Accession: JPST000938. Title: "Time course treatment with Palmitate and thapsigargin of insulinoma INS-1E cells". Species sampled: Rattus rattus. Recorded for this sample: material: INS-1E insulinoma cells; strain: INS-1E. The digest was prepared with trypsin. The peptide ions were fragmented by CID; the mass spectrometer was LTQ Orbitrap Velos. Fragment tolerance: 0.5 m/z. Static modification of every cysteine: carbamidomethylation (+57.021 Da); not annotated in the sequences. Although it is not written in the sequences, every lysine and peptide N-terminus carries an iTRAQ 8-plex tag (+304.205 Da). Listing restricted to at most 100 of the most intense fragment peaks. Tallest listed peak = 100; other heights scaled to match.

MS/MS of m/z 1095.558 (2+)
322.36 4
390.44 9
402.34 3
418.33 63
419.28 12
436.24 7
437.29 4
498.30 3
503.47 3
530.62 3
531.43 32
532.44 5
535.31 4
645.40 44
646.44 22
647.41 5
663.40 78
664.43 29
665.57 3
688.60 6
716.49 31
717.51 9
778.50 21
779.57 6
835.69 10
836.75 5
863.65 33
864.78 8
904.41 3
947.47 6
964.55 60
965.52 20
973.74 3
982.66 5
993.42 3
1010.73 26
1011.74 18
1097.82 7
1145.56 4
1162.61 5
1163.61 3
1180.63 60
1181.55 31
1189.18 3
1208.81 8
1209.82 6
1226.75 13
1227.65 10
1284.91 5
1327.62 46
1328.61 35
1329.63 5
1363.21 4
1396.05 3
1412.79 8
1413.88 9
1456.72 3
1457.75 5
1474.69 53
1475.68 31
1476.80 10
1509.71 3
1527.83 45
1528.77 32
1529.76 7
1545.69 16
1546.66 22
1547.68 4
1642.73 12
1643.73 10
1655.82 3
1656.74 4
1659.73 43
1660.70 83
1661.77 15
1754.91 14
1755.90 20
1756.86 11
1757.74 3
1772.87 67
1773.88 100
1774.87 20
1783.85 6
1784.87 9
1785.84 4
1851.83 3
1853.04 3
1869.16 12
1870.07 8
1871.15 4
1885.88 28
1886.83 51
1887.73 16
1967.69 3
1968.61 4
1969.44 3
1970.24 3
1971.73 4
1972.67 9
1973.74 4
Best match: IINAFFSEGEDQVNFR [99%]
Formula: C92[13C]7H148N25[15N]O30
Intensity explained: 68%
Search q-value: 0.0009
Measured neutral mass: 2189.101 Da
Residues whose order the peaks leave open: S7-E8, G9-E10, F15-R16
Assigned peaks: {"322.36": "y2", "390.44": "a1", "418.33": "b1", "436.24": "y3", "503.47": "a2", "531.43": "b2", "532.44": "b2 isotope", "535.31": "y4", "645.40": "b3 or y5-H2O", "663.40": "y5", "664.43": "y5 isotope", "688.60": "a4", "716.49": "b4", "717.51": "b4 isotope", "778.50": "y6", "779.57": "y6 isotope", "835.69": "a5", "863.65": "b5", "864.78": "b5 isotope", "947.47": "y8-NH3", "964.55": "y8", "965.52": "y8 isotope", "982.66": "a6", "1010.73": "b6", "1011.74": "b6 isotope", "1162.61": "y10-H2O", "1180.63": "y10", "1181.55": "y10 isotope", "1208.81": "b8-H2O", "1226.75": "b8", "1227.65": "b8 isotope", "1327.62": "y11", "1328.61": "y11 isotope", "1412.79": "b10", "1456.72": "y12-H2O", "1457.75": "y12-NH3", "1474.69": "y12", "1475.68": "y12 isotope", "1509.71": "b11-H2O", "1527.83": "b11", "1528.77": "b11 isotope", "1545.69": "y13", "1642.73": "y14-NH3", "1643.73": "y14-NH3 isotope", "1655.82": "b12", "1656.74": "b12 isotope", "1659.73": "y14", "1754.91": "b13", "1755.90": "y15-NH3", "1756.86": "y15-NH3 isotope", "1772.87": "y15", "1869.16": "b14", "1870.07": "b14 isotope"}